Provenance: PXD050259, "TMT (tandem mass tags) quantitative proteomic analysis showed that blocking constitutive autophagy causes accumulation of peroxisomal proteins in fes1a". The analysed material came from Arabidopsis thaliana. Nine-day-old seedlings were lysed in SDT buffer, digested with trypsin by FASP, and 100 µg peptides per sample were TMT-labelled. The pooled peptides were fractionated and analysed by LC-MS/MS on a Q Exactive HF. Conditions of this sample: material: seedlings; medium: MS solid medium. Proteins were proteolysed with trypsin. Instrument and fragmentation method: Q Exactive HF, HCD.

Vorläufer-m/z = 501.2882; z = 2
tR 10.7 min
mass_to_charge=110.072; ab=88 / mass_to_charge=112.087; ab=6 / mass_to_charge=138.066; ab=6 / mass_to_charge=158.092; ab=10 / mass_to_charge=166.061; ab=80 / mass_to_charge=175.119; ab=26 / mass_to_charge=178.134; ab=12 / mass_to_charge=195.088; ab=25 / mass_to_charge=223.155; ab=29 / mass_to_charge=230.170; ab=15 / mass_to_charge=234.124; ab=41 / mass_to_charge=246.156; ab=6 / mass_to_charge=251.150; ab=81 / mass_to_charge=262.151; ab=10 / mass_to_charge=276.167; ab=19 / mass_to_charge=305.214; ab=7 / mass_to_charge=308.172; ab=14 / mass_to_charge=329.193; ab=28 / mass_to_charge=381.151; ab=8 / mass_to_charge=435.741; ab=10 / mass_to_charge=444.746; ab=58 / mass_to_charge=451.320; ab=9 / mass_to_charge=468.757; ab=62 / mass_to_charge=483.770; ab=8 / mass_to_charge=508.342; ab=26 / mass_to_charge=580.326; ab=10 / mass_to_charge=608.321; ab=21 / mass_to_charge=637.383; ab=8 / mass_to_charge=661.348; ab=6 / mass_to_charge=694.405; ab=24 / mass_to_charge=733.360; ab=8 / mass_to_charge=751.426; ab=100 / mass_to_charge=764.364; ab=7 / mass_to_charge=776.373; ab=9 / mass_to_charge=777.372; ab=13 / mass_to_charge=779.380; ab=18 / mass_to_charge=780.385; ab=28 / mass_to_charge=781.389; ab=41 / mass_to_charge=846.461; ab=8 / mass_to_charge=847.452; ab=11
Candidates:
1) IHGGEGK[TMTpro] - almost certain
PTMs: a TMTpro tag on K7
Molecular formula: C37[13C]7H73N11[15N]2O13
Calculated mass: 1000.5626 Da
Share of listed intensity explained: 49%
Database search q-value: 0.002
Species: Arabidopsis thaliana
Observed mass: 1000.562 Da
Fragment ions:
mass_to_charge=110.072; ab=88; assignment=imm(H) / mass_to_charge=112.087; ab=6; assignment=n/a / mass_to_charge=138.066; ab=6; assignment=n/a / mass_to_charge=158.092; ab=10; assignment=n/a / mass_to_charge=166.061; ab=80; assignment=n/a / mass_to_charge=175.119; ab=26; assignment=n/a / mass_to_charge=178.134; ab=12; assignment=n/a / mass_to_charge=195.088; ab=25; assignment=internal HG / mass_to_charge=223.155; ab=29; assignment=a(2) / mass_to_charge=230.170; ab=15; assignment=n/a / mass_to_charge=234.124; ab=41; assignment=n/a / mass_to_charge=246.156; ab=6; assignment=n/a / mass_to_charge=251.150; ab=81; assignment=b(2) / mass_to_charge=262.151; ab=10; assignment=n/a / mass_to_charge=276.167; ab=19; assignment=n/a / mass_to_charge=305.214; ab=7; assignment=cleaved tag / mass_to_charge=308.172; ab=14; assignment=b(3) / mass_to_charge=329.193; ab=28; assignment=n/a / mass_to_charge=381.151; ab=8; assignment=internal HGGE / mass_to_charge=435.741; ab=10; assignment=y(6)-H2O 2+ / mass_to_charge=444.746; ab=58; assignment=y(6) 2+ / mass_to_charge=451.320; ab=9; assignment=y(1) / mass_to_charge=468.757; ab=62; assignment=n/a / mass_to_charge=483.770; ab=8; assignment=n/a / mass_to_charge=508.342; ab=26; assignment=y(2) / mass_to_charge=580.326; ab=10; assignment=n/a / mass_to_charge=608.321; ab=21; assignment=n/a / mass_to_charge=637.383; ab=8; assignment=y(3) / mass_to_charge=661.348; ab=6; assignment=n/a / mass_to_charge=694.405; ab=24; assignment=y(4) / mass_to_charge=733.360; ab=8; assignment=n/a / mass_to_charge=751.426; ab=100; assignment=y(5) / mass_to_charge=764.364; ab=7; assignment=n/a / mass_to_charge=776.373; ab=9; assignment=n/a / mass_to_charge=777.372; ab=13; assignment=n/a / mass_to_charge=779.380; ab=18; assignment=n/a / mass_to_charge=780.385; ab=28; assignment=n/a / mass_to_charge=781.389; ab=41; assignment=n/a / mass_to_charge=846.461; ab=8; assignment=n/a / mass_to_charge=847.452; ab=11; assignment=n/a